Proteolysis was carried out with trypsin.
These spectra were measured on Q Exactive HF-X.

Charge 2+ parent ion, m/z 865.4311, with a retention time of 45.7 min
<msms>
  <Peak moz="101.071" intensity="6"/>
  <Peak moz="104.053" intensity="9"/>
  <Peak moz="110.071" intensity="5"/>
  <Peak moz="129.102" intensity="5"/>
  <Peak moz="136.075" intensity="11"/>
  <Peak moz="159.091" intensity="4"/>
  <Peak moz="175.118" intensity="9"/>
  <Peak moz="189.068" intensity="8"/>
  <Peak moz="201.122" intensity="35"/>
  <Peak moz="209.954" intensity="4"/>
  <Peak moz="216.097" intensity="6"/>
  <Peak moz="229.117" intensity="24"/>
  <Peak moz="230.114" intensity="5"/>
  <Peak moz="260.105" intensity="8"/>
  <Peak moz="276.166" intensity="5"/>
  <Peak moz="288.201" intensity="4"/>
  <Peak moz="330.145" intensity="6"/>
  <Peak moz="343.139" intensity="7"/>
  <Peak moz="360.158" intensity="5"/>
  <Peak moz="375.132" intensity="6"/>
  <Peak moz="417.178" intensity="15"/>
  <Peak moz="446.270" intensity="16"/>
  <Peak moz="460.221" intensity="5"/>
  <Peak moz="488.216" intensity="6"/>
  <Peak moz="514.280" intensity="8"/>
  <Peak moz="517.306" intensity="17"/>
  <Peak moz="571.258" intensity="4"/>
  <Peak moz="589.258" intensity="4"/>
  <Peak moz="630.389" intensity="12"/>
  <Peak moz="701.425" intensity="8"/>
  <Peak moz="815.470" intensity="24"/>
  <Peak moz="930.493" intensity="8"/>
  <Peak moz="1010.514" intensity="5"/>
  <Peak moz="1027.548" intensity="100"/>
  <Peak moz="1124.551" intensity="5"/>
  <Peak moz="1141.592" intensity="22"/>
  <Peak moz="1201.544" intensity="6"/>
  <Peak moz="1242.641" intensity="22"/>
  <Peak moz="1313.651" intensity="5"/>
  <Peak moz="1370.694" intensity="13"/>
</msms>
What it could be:
#1 DIMGATNPDNALAGTLR (99%)
Mods: none
Chemical formula: C71H120N22O26S
Calculated monoisotopic mass: 1728.8465 Da
Error: +0.7 ppm
Intensity explained: 85%
Bond coverage: 14 of 16
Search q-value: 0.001
Order not shown by the fragments: D1-I2, G14-T15
Annotated peaks: y1 (175.118), y2 (288.201), y4 (446.270), y5 (517.306), y6 (630.389), y7 (701.425), y8 (815.470), y9 (930.493), y10 (1027.548), y10(2+) (514.280), y11 (1141.592), y12 (1242.641), y14 (1370.694), b2 (229.117), b3 (360.158), b4 (417.178), b5 (488.216), b6 (589.258), y10-NH3 (1010.514), y11-NH3 (1124.551), b6-H2O (571.258), a2 (201.122), a5 (460.221), int. MG (189.068), int. TN (216.097), int. GAT (230.114), int. MGA (260.105), Imm-M (104.053)